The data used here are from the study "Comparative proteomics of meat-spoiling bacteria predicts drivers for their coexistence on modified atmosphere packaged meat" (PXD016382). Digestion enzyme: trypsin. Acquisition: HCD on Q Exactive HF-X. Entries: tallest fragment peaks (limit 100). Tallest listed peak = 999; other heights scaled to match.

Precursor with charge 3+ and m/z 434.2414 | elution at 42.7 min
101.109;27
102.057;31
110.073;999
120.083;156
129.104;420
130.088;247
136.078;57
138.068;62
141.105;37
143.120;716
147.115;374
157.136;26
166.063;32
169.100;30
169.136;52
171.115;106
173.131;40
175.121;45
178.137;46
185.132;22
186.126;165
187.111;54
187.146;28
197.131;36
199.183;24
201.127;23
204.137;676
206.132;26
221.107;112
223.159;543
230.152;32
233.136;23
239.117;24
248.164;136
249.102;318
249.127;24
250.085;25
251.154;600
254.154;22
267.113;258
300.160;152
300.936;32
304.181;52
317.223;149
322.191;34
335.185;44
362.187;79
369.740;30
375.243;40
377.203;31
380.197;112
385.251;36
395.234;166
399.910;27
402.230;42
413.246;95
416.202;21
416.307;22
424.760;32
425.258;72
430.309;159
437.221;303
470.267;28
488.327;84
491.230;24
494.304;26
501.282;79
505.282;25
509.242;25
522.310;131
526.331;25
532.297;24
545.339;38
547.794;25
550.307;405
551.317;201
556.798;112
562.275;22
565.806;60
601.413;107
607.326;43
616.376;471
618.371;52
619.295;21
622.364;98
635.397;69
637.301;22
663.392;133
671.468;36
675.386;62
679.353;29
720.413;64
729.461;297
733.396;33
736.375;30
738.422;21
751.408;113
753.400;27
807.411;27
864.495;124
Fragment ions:
* 147.12 = y1
* 248.16 = y2
* 395.23 = y3
* 494.30 = y4
* 622.36 = y6
* 751.41 = y7
* 864.50 = y8
* 501.28 = y9^2+
* 565.81 = y10^2+
* 171.12 = b2
* 300.16 = b3
* 437.22 = b4
* 550.31 = b5
* 679.35 = b6
* 807.41 = b8
* 129.10 = y1-18
* 130.09 = y1-17
* 230.15 = y2-18
* 733.40 = y7-18
* 556.80 = y10-18^2+
* 532.30 = b5-18
* 143.12 = a2
* 522.31 = a5
* 239.12 = EH-28 internal
* 249.10 = EH-18 internal
* 249.13 = FT internal
* 267.11 = EH internal
* 362.19 = IEH-18 internal
* 380.20 = IEH internal
* 509.24 = EHIE internal
* 101.11 = immonium K
* 102.06 = immonium E
* 110.07 = immonium H
* 120.08 = immonium F
Best match: GIEHIEAGVFTK 0.99
Modifications: none | Calculated mass: 1299.6823 Da | Bond coverage: 9 of 11 | Protein match: isochorismate synthase (BTBSAS_240019, A0A2X0QK95) | Protein positions: 230-241 | Protein's organism: Brochothrix thermosphacta
Probable co-eluting peptide: HLADLLGK, charge 2, m/z 433.76; its peaks: y2 204.14, b2 251.15, y3 317.22, b3 322.19, y4 430.31, y5 545.34, y6 616.38, b6 663.39, b7 720.41, y7 729.46